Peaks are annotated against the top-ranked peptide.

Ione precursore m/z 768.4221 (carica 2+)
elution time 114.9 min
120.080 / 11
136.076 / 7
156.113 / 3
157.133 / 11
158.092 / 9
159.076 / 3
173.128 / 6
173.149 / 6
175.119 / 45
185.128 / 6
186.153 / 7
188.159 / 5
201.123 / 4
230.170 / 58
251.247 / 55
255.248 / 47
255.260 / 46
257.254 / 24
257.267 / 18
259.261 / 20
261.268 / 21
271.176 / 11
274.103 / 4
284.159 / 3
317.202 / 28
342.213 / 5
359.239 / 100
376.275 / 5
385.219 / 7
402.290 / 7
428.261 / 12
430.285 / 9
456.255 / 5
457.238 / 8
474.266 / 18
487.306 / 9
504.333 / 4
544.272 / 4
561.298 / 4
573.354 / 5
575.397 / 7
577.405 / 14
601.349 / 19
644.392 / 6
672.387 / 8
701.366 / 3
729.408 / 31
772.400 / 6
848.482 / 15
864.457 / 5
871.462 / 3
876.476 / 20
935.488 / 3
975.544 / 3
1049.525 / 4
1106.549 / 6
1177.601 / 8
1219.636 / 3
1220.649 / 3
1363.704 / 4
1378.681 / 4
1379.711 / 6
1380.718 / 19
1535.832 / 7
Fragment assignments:
- 175.119: y1
- 359.239: y3
- 474.266: y4
- 561.298: y5
- 864.457: y8
- 935.488: y9
- 1106.549: y11
- 1219.636: y12
- 317.202: b1
- 430.285: b2
- 487.306: b3
- 601.349: b4
- 672.387: b5
- 729.408: b6
- 876.476: b7
- 975.544: b8
- 1177.601: b10
- 158.092: y1-NH3
- 271.176: y2-NH3
- 342.213: y3-NH3
- 456.255: y4-H2O
- 457.238: y4-NH3
- 544.272: y5-NH3
- 402.290: a2
- 573.354: a4
- 644.392: a5
- 848.482: a7
- 1535.832: prec
- 157.133: int(AI-CO)
- 185.128: int(AI)
- 274.103: int(SN[+0.9840]A)
- 120.080: immonium F
- 230.170: intact tag
- 1220.649: y12 iso1
Best match: [+229.1629]-SLGNAGFVSN[+0.9840]AIR, probability 99%
Molecular formula: C64[13C]4H111N18[15N]O21; Matched intensity: 57%; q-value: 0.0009; Measured neutral mass: 1534.830 Da; Order taken from the database: A11-I12

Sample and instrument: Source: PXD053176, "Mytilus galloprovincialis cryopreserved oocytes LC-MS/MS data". Sample from Mytilus galloprovincialis. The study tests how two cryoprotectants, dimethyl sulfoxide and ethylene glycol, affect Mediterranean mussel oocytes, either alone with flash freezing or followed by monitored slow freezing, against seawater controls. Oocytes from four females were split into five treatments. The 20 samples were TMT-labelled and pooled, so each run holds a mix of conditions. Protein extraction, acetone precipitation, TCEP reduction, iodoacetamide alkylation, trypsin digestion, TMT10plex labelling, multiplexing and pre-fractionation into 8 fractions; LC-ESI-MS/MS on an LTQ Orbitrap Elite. Conditions of this sample: material: oocytes; multiplexed conditions: seawater control, DMSO 1.5 M, ethylene glycol 1.5 M, each cryoprotectant with flash freezing or monitored slow freezing; fraction: 5. Digestion of the proteins employed trypsin. Mass spectrometer used: LTQ Orbitrap Elite.